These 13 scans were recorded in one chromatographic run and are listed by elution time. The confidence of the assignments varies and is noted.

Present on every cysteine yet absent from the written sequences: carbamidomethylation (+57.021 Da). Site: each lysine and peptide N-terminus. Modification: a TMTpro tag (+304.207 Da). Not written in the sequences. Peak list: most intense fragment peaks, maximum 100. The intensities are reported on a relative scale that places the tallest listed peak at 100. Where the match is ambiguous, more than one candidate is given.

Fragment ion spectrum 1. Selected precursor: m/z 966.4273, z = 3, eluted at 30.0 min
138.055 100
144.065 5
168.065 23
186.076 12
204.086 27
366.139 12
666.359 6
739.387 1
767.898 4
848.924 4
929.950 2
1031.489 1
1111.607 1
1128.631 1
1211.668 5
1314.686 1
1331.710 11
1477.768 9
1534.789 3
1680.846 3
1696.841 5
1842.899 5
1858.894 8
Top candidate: no confident match

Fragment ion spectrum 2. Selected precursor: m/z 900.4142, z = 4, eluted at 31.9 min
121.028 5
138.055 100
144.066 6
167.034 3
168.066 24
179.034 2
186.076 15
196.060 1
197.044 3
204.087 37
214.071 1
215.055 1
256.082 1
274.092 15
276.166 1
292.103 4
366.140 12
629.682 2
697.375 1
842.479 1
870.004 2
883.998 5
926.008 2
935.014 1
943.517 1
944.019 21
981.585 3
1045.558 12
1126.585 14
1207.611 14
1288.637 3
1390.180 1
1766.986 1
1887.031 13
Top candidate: KEDALN(+1913.68)ETR via the M+1 peak
Confidence in the match: good
Other candidates: none close
Modifications: an N-glycan of composition HexNAc4Hex5NeuAc1 on N6; Calculated mass: 3596.6219 Da; Intensity explained: 90%; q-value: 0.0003
Annotation: 138.06 [oxonium HexNAc fragment] | 144.07 [oxonium HexNAc fragment] | 168.07 [oxonium HexNAc-2H2O] | 186.08 [oxonium HexNAc-H2O] | 204.09 [oxonium HexNAc] | 274.09 [oxonium NeuAc-H2O] | 276.17 [y2+] | 292.10 [oxonium NeuAc] | 366.14 [oxonium HexHexNAc] | 629.68 [Y1+++] | 697.38 [Y2+++] | 842.48 [Y0++] | 944.02 [Y1++] | 981.59 [b3+] | 1045.56 [Y2++] | 1126.59 [Y3++] | 1207.61 [Y4++] | 1288.64 [Y5++] | 1887.03 [Y1+]

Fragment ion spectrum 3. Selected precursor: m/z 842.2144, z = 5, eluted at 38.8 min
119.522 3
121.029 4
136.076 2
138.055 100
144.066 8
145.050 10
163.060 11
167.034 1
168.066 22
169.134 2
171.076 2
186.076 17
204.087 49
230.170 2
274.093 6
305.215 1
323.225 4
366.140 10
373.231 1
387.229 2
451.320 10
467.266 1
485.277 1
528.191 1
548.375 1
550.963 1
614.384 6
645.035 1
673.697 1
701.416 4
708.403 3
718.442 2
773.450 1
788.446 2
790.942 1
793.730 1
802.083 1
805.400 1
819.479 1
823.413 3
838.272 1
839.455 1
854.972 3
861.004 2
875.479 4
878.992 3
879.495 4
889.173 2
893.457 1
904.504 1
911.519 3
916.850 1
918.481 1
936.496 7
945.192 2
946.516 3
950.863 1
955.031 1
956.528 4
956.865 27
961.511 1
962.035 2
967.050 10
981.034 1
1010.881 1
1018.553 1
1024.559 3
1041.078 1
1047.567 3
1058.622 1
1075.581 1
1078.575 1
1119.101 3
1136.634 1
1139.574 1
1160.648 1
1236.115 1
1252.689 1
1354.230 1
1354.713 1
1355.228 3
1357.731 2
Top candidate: N(+1540.53)NSIPDKQITASSSYK via the M+1 peak
Confidence in the match: good
Other candidates: none close
Modifications: an N-glycan of composition HexNAc2Hex7 on N1; Calculated mass: 4205.0189 Da; Intensity explained: 70%; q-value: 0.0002
Annotation: 136.08 [imm Y] | 138.06 [oxonium HexNAc fragment] | 144.07 [oxonium HexNAc fragment] | 168.07 [oxonium HexNAc-2H2O] | 186.08 [oxonium HexNAc-H2O] | 204.09 [oxonium HexNAc] | 305.22 [cleaved tag] | 366.14 [oxonium HexHexNAc] | 451.32 [y1+] | 528.19 [oxonium Hex2HexNAc] | 614.38 [y2+] | 645.04 [y12+++] | 701.42 [y3+] | 773.45 [int. PDKQ] | 788.45 [y4+] | 861.00 [y10++] | 875.48 [y5+] | 889.17 [Y0+++] | 946.52 [y6+] | 956.87 [Y1+++] | 967.05 [y12++] | 1024.56 [Y2+++] | 1047.57 [y7+] | 1078.58 [Y3+++] | 1160.65 [y8+]

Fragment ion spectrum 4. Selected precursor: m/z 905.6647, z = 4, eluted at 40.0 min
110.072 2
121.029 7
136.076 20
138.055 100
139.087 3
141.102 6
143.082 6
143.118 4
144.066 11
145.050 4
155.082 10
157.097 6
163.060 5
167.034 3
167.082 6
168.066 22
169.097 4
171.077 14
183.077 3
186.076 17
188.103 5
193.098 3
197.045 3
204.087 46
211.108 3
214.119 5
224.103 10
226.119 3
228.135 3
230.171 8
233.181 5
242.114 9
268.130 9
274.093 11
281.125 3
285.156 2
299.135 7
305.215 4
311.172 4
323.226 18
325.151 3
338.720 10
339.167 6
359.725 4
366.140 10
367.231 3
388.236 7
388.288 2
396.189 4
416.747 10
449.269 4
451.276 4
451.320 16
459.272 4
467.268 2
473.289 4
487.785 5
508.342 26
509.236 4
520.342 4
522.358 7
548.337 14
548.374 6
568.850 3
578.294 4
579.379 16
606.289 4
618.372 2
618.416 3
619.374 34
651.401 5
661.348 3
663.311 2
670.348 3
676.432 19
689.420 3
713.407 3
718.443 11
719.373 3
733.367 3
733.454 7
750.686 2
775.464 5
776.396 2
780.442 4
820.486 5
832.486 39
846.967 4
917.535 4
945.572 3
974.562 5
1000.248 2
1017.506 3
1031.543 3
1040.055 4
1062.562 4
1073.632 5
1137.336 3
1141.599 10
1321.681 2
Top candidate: TVLENSTSYEEAK plus an N-glycan near 1541 Da; its composition is open
Confidence in the match: good
Other candidates: none close
Annotation: 136.08 [imm Y] | 138.06 [oxonium HexNAc fragment] | 144.07 [oxonium HexNAc fragment] | 168.07 [oxonium HexNAc-2H2O] | 186.08 [oxonium HexNAc-H2O] | 204.09 [oxonium HexNAc] | 305.22 [cleaved tag] | 366.14 [oxonium HexHexNAc] | 451.32 [y1+] | 522.36 [y2+] | 618.42 [b3+] | 651.40 [y3+] | 780.44 [y4+] | 1040.06 [Y0++] | 1141.60 [Y1++]

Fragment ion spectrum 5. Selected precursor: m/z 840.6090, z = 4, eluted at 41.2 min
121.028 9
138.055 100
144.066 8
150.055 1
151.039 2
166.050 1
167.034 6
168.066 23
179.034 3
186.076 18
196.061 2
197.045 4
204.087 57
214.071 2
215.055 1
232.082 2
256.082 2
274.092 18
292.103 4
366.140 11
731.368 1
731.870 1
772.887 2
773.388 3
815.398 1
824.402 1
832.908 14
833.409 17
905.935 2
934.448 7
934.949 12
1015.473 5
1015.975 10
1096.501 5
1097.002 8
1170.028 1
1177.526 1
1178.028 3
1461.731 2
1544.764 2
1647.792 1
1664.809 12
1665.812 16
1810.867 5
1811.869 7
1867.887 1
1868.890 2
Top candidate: no reliable match

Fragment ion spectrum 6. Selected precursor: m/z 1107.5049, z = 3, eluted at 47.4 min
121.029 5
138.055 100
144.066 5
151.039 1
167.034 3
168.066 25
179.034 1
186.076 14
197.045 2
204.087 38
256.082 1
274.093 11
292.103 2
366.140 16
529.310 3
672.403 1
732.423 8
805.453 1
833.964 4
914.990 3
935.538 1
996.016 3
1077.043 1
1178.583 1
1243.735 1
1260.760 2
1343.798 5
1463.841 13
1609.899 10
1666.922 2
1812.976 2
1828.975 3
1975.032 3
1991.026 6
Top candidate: no reliable match

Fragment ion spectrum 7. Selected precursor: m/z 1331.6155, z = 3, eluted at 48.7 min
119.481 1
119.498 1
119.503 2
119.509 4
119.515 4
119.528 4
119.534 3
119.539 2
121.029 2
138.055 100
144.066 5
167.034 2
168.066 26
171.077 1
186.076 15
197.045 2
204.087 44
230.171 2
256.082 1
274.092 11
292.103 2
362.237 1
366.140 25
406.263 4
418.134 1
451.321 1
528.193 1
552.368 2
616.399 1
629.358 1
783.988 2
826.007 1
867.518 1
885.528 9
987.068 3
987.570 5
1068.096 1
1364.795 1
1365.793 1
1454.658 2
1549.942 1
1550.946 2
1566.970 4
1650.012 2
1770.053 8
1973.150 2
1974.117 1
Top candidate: TPLTANITK carrying about 2426 Da of N-glycan of unsettled composition
Confidence in the match: good
Other candidates: none close
Annotation: 138.06 [oxonium HexNAc fragment] | 144.07 [oxonium HexNAc fragment] | 168.07 [oxonium HexNAc-2H2O] | 186.08 [oxonium HexNAc-H2O] | 204.09 [oxonium HexNAc] | 366.14 [oxonium HexHexNAc] | 406.26 [b1+] | 451.32 [y1+] | 528.19 [oxonium Hex2HexNAc] | 552.37 [y2+] | 616.40 [b3+] | 783.99 [Y0++] | 885.53 [Y1++] | 987.07 [Y2++] | 987.57 [Y2++ isotope] | 1068.10 [Y3++] | 1566.97 [Y0+] | 1770.05 [Y1+] | 1973.15 [Y2+]

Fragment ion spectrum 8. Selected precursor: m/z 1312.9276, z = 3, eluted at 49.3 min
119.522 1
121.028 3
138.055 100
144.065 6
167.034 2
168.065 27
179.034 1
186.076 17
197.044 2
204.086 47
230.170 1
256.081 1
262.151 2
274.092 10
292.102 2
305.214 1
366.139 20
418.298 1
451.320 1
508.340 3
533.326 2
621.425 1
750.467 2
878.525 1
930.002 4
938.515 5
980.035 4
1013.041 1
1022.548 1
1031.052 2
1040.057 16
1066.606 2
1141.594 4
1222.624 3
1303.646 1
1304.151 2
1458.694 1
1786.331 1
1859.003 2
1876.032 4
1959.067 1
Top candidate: LDNYSTQELGK plus an N-glycan near 2061 Da; its composition is open
Confidence in the match: good
Other candidates: none close
Annotation: 138.06 [oxonium HexNAc fragment] | 144.07 [oxonium HexNAc fragment] | 168.07 [oxonium HexNAc-2H2O] | 186.08 [oxonium HexNAc-H2O] | 204.09 [oxonium HexNAc] | 305.21 [cleaved tag] | 366.14 [oxonium HexHexNAc] | 418.30 [b1+] | 451.32 [y1+] | 508.34 [y2+] | 533.33 [b2+] | 621.43 [y3+] | 750.47 [y4+] | 878.53 [y5+] | 938.52 [Y0++] | 1040.06 [Y1++] | 1066.61 [y7+] | 1141.59 [Y2++] | 1222.62 [Y3++] | 1303.65 [Y4++] | 1304.15 [Y4++ isotope] | 1876.03 [Y0+]

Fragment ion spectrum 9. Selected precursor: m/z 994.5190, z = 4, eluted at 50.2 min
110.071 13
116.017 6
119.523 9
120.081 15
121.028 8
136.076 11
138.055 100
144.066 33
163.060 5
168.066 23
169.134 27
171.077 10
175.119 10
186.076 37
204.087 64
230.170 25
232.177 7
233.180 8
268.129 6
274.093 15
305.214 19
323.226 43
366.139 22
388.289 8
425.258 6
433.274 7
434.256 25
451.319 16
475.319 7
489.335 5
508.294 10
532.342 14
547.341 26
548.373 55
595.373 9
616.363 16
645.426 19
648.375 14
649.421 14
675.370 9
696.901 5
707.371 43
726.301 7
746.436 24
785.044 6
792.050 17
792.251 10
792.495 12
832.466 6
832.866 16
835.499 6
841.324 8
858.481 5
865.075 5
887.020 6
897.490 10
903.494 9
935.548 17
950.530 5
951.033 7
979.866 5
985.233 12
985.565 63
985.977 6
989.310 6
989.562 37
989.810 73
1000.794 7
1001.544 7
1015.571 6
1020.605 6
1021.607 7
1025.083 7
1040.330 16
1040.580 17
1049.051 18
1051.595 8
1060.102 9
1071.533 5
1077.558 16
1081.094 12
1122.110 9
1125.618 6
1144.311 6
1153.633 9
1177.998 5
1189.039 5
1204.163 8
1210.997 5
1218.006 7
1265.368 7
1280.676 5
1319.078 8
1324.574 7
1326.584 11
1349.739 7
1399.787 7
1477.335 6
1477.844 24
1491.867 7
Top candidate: EQTAEKPVPALSSTAWTPK with O-linked sugar of composition HexNAc2Hex2NeuAc1 (+1021.360 Da); the site is not settled
Confidence in the match: good
Other candidates: none close
Annotation: 138.06 [oxonium HexNAc fragment] | 144.07 [oxonium HexNAc fragment] | 168.07 [oxonium HexNAc-2H2O] | 186.08 [oxonium HexNAc-H2O] | 204.09 [oxonium HexNAc] | 274.09 [oxonium NeuAc-H2O] | 305.21 [cleaved tag] | 366.14 [oxonium HexHexNAc] | 434.26 [b1+] | 451.32 [y1+] | 548.37 [y2+] | 648.38 [b6++] | 649.42 [y3+] | 696.90 [b7++] | 746.44 [b8++] | 835.50 [y4+] | 887.02 [b11++] | 985.23 [Y0+++] | 989.56 [y6-H2O+] | 1015.57 [b14-H2O++] | 1051.60 [b15-NH3++] | 1060.10 [b15++] | 1477.34 [Y0++] | 1491.87 [b8+]

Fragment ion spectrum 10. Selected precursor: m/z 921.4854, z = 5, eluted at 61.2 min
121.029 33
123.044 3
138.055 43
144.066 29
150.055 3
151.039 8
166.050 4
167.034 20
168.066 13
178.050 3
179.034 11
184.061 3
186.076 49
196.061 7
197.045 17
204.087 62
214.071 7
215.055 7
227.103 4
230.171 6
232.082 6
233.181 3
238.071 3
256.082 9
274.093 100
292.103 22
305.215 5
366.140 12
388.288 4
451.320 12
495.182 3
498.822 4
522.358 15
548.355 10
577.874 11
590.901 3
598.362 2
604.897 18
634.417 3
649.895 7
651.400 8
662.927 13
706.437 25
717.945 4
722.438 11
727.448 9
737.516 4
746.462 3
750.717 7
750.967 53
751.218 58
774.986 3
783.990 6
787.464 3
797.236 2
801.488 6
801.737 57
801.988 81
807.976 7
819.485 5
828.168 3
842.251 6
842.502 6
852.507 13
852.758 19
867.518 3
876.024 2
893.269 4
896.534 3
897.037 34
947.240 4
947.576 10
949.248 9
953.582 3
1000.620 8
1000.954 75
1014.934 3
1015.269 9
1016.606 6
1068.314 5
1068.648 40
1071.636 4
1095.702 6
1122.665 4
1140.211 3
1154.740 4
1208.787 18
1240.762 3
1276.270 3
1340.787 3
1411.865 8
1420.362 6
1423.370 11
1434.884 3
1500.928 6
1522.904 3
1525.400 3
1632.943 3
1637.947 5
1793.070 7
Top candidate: none found

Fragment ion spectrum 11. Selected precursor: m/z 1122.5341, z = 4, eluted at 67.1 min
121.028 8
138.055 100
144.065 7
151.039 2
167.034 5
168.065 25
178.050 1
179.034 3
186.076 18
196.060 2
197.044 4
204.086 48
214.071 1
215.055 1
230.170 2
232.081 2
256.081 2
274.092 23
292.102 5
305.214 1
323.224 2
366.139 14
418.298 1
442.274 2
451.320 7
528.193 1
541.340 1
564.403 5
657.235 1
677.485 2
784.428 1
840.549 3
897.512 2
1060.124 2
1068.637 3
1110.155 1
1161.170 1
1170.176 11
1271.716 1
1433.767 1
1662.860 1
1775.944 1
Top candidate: HVNEINATIYLLK carrying about 2351 Da of N-glycan of unsettled composition
Confidence in the match: good
Other candidates: none close
Annotation: 138.06 [oxonium HexNAc fragment] | 144.07 [oxonium HexNAc fragment] | 168.07 [oxonium HexNAc-2H2O] | 186.08 [oxonium HexNAc-H2O] | 204.09 [oxonium HexNAc] | 274.09 [oxonium NeuAc-H2O] | 292.10 [oxonium NeuAc] | 305.21 [cleaved tag] | 366.14 [oxonium HexHexNAc] | 442.27 [b1+] | 451.32 [y1+] | 528.19 [oxonium Hex2HexNAc] | 541.34 [b2+] | 564.40 [y2+] | 657.24 [oxonium HexHexNAcNeuAc] | 677.49 [y3+] | 784.43 [b4+] | 840.55 [y4+] | 897.51 [b5+] | 1068.64 [Y0++] | 1170.18 [Y1++] | 1271.72 [Y2++] | 1433.77 [Y4++]

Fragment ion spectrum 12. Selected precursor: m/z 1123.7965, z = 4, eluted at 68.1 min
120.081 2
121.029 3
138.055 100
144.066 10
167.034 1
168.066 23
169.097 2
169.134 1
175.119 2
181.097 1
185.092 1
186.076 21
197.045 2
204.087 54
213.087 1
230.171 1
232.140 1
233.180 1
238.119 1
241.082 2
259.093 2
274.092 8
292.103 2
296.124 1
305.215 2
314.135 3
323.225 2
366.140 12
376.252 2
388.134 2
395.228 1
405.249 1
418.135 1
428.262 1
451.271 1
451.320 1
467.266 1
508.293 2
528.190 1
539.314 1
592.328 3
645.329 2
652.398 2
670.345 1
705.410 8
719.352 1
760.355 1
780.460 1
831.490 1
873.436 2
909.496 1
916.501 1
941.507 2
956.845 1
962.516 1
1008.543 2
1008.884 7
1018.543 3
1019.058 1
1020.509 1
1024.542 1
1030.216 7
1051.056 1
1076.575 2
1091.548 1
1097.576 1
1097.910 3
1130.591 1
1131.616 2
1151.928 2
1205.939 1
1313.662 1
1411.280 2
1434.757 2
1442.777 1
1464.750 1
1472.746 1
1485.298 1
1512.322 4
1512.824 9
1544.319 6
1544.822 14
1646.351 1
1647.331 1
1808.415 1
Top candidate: AYIQEFQEFSKNISVM(+15.99)LGR carrying about 1607 Da of N-glycan of unsettled composition, taking the precursor as the M+1 isotope peak
Confidence in the match: good
Other candidates: none close
Annotation: 120.08 [imm F] | 138.06 [oxonium HexNAc fragment] | 144.07 [oxonium HexNAc fragment] | 168.07 [oxonium HexNAc-2H2O] | 175.12 [y1+] | 186.08 [oxonium HexNAc-H2O] | 204.09 [oxonium HexNAc] | 232.14 [y2+] | 238.12 [y4-NH3++] | 305.22 [cleaved tag] | 366.14 [oxonium HexHexNAc] | 376.25 [b1+] | 428.26 [y4-CH4SO+] | 528.19 [oxonium Hex2HexNAc] | 539.31 [b2+] | 652.40 [b3+] | 780.46 [b4+] | 909.50 [b5+] | 1097.58 [Y2+++] | 1097.91 [Y2+++ isotope] | 1313.66 [b8+] | 1442.78 [Y0++] | 1544.32 [Y1++] | 1544.82 [Y1++ isotope]

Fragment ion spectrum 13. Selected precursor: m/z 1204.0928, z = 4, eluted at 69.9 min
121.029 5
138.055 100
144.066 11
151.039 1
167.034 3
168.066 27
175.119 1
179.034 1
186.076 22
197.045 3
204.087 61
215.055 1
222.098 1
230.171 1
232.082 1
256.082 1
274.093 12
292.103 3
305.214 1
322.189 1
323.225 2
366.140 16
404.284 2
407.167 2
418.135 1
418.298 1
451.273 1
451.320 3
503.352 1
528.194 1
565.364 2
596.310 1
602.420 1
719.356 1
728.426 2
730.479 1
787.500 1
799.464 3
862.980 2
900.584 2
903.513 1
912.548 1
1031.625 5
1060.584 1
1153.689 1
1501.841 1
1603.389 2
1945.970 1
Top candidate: unassigned

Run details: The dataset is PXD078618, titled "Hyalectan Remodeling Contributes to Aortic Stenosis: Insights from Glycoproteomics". Sample organism: Homo sapiens. Guanidine HCl extracts of valve leaflets; reduction, alkylation, trypsin/LysC digestion, C18 cleanup, TMTpro 16plex labelling, HILIC-Z glycopeptide enrichment into 16 fractions; nanoLC C18 on Orbitrap Ascend with HCD-alt-EThcD. Experimental condition: material: aortic valve leaflet; extract: guanidine HCl extract, glycopeptide enriched (HILIC-Z); multiplexed groups: control valve, noncalcified and calcified regions of diseased valve, pooled reference. Digested with trypsin. Precursors were fragmented using HCD; instrument: Orbitrap Ascend.